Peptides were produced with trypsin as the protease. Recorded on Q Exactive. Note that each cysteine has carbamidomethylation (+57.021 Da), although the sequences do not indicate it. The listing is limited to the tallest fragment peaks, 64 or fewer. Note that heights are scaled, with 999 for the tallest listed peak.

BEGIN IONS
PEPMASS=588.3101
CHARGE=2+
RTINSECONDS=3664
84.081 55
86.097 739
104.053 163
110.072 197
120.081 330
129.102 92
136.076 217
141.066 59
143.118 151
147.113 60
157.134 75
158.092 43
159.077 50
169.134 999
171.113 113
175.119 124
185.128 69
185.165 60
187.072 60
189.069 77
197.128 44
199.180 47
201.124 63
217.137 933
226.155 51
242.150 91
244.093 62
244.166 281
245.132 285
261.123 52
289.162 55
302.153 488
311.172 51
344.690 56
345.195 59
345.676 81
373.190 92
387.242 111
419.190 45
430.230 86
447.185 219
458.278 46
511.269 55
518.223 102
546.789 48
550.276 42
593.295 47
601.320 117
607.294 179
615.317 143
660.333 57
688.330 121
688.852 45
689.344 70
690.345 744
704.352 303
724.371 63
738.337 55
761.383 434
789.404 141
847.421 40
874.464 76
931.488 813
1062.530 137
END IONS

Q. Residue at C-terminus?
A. K, that is, lysine.

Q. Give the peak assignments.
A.
- 147.11: y1
- 244.17: y2
- 430.23: y4
- 593.30: y5
- 690.35: y6
- 345.68: y6(2+)
- 761.38: y7
- 874.46: y8
- 931.49: y9
- 1062.53: y10
- 245.13: b2
- 302.15: b3
- 129.10: y1-H2O
- 226.16: y2-H2O
- 217.14: a2
- 143.12: internal GL-CO
- 157.13: internal LA-CO
- 159.08: internal GE-CO
- 171.11: internal GL
- 185.13: internal LA
- 187.07: internal GE
- 189.07: internal MG
- 242.15: internal GLA
- 261.12: internal PY
- 373.19: internal MGLA
- 447.19: internal PYGE
- 84.08: immonium K-NH3
- 86.10: immonium L/I
- 104.05: immonium M
- 136.08: immonium Y

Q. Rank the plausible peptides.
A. LMGLAPYGEPK
Conf.: 0.99

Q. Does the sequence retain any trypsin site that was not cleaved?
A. No missed cleavages.

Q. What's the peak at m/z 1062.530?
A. The signal at m/z 1062.530 is annotated y10: the last 10 residues (MGLAPYGEPK), charge 1+.

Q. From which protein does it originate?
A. Carbamoyltransferase (F7D13_08330, A0ABX6EJJ1, Methylocystis rosea), residues 206 to 216 (other genes whose proteins hold it: 1).